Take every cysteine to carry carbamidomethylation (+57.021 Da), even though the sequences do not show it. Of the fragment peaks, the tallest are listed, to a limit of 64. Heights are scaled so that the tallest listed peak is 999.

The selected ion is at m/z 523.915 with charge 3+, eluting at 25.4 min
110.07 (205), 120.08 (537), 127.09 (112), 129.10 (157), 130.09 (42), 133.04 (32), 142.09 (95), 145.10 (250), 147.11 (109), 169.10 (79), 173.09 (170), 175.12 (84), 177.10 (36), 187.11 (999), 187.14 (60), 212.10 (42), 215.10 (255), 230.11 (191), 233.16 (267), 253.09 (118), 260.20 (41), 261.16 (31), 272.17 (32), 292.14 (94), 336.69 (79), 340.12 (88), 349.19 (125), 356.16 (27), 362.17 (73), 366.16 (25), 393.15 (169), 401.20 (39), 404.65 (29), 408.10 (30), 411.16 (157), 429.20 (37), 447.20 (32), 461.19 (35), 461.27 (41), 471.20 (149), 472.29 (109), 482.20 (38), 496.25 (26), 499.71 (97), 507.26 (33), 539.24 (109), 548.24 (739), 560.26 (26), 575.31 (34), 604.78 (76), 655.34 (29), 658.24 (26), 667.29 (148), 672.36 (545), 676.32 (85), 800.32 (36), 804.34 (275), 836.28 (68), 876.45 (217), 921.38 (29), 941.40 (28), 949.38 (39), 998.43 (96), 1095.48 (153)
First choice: DVFLPGHHCSCLK (secure, 99%)
Modifications: only the fixed ones; Intensity explained: 58%; Cleavages seen: 10 of 12
Assigned peaks:
110.07 205 immonium H
120.08 537 immonium F
127.09 112 ?
129.10 157 y1-H2O
130.09 42 y1-NH3
133.04 32 immonium C(cam)
142.09 95 ?
145.10 250 ?
147.11 109 y1
169.10 79 ?
173.09 170 ?
175.12 84 ?
177.10 36 ?
187.11 999 a2
187.14 60 ?
212.10 42 ?
215.10 255 b2
230.11 191 ?
233.16 267 FL-CO internal
253.09 118 ?
260.20 41 y2
261.16 31 FL internal
272.17 32 ?
292.14 94 PGH internal
336.69 79 ?
340.12 88 ?
349.19 125 ?
356.16 27 ?
362.17 73 b3
366.16 25 ?
393.15 169 ?
401.20 39 ?
404.65 29 ?
408.10 30 CSC internal
411.16 157 ?
429.20 37 PGHH internal
447.20 32 ?
461.19 35 ?
461.27 41 ?
471.20 149 y7++
472.29 109 ?
482.20 38 ?
496.25 26 ?
499.71 97 y8++
507.26 33 y4
539.24 109 y9-H2O++
548.24 739 y9++
560.26 26 ?
575.31 34 ?
604.78 76 y10++
655.34 29 ?
658.24 26 ?
667.29 148 y5
672.36 545 ?
676.32 85 ?
800.32 36 ?
804.34 275 y6
836.28 68 ?
876.45 217 ?
921.38 29 ?
941.40 28 y7
949.38 39 ?
998.43 96 y8
1095.48 153 y9
Apparently also in the isolation window: TAGFPNGSLGK, 2+, precursor 524.78. Ions: b2 173.09, b3 230.11, y6 575.31, y7 672.36, y9 876.45

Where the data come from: The sample comes from Homo sapiens. Protease for the digest: trypsin. Fragmentation was carried out by HCD.